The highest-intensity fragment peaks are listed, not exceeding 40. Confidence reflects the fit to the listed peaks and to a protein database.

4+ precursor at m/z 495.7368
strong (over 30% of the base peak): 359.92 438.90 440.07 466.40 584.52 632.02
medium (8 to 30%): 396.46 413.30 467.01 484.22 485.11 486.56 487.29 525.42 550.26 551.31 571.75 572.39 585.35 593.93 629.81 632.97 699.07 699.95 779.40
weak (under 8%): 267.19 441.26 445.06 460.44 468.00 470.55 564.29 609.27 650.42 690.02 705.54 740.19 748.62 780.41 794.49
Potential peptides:
* HEFAVPLHDTDFSAHTR (99%)
PTMs: none | Precursor error: -5.3 ppm | Bond coverage: 10 of 16 | Measured neutral mass: 1978.918 Da
Matched peaks:
632.02	b11++
466.40	b8++ or y12+++
359.92	y6++
584.52	b5
699.07	y12++
593.93	y10++
485.11	b4
525.42	y9++
572.39	y15+++
585.35	b5 iso1
484.22	y4
413.30	y3
650.42	y11++
748.62	y13++
267.19	b2
705.54	b12++
690.02	y12-H2O++
794.49	b7

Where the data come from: Sample species: Magallana gigas. Experimental condition: material: gill mitochondria; extract: phosphoprotein-enriched mitochondrial proteins. The peptides result from digestion with trypsin. Fragment m/z values are accurate only to about 0.5.